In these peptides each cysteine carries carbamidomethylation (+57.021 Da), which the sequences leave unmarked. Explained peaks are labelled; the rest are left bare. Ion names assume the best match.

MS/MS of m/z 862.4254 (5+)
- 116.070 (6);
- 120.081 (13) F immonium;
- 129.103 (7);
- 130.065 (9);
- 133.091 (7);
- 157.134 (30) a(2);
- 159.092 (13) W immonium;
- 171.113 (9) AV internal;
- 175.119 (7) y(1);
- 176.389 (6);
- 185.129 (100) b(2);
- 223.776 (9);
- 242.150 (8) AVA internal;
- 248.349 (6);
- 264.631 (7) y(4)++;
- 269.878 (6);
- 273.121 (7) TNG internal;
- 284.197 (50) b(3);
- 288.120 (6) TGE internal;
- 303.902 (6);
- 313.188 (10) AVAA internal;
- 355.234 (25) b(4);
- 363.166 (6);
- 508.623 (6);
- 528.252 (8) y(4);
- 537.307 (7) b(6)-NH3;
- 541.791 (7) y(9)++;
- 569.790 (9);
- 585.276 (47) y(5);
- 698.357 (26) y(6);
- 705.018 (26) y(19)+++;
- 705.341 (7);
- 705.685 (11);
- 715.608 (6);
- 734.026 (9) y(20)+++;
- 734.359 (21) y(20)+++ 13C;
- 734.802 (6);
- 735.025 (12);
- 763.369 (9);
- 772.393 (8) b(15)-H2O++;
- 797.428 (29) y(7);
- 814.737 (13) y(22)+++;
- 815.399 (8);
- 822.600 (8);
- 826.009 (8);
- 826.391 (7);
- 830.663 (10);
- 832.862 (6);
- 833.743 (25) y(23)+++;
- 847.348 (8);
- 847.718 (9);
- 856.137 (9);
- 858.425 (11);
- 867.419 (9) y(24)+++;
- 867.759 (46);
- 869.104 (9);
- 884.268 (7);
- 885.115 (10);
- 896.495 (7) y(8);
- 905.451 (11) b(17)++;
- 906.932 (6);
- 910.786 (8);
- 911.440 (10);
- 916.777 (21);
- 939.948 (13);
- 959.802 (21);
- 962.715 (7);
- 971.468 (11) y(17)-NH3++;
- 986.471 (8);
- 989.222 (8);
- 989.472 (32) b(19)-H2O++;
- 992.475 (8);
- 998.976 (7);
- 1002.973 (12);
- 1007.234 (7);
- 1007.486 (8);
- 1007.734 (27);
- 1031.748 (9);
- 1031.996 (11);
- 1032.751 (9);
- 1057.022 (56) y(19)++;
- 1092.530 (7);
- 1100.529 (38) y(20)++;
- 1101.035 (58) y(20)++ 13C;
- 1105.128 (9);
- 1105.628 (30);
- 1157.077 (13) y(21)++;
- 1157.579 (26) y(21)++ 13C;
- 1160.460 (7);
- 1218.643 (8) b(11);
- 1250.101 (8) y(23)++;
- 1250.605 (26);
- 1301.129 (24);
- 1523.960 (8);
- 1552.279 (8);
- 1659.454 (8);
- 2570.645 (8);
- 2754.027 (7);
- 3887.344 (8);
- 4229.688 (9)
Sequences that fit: {"IAVAAQNCYKVTNGAFTGEISPGMIKDCGATWVVLGHSER": "highly likely, 90%"}
Modified residues: only the fixed ones | Precursor error: -0.5 ppm | Intensity explained: 55% | Measured neutral mass: 4307.091 Da

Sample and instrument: Sample organism: Homo sapiens. Sample conditions: strain: K562; material: cytoplasmic fraction; extract: total protein; method: nanoLC-MS/MS Q Exactive Plus, data-dependent; fraction: unfractionated. Cleavage enzyme: trypsin. Fragmentation type: HCD.